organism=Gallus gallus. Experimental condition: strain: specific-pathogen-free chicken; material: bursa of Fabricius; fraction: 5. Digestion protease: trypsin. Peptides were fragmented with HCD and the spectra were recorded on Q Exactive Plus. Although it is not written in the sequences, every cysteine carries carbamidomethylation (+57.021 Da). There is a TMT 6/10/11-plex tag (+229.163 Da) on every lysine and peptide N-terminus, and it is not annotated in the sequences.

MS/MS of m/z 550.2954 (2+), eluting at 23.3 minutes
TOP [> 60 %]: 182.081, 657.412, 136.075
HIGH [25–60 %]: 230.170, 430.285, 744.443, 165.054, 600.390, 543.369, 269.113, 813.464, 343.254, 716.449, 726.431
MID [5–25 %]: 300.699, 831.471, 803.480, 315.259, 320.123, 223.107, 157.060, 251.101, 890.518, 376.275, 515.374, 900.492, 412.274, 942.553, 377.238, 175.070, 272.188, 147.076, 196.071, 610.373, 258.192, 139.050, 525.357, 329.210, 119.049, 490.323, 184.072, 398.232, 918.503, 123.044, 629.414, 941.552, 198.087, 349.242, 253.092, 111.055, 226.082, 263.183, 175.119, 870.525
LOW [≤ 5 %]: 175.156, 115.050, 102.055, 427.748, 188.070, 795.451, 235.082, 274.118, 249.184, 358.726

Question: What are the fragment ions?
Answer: 182.081: y1+ +Y | 269.113: y2+ +S | 343.254: b1+ +I | 430.285: b2+ +S | 543.369: b3+ +L | 600.390: b4+ +G | 657.412: b5+ +G | 744.443: b6+ +S | 831.471: b7+ +S | 918.503: b8+ +S | 251.101: y2-H2O+ | 412.274: b2-H2O+ | 525.357: b3-H2O+ | 726.431: b6-H2O+ | 813.464: b7-H2O+ | 900.492: b8-H2O+ | 315.259: a1+ | 515.374: a3+ | 629.414: a5+ | 716.449: a6+ | 803.480: a7+ | 890.518: a8+ | 115.050: internal-GG | 147.076: internal-SS-CO | 157.060: internal-SS-H2O | 175.070: internal-SS | 136.075: Imm-Y | 230.170: tag ion

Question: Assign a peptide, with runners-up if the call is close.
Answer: ISLGGSSSY (confidence 99%)

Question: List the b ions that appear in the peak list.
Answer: b1, b2, b3, b4, b5, b6, b7 and b8.

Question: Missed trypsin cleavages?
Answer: It has none.

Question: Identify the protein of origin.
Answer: Keratin, type II cytoskeletal cochleal (O93532), residues 55 to 63 (other genes whose proteins hold it: 2).

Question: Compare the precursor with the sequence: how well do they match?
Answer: +0.2 ppm, based on a calculated m/z of 550.2953.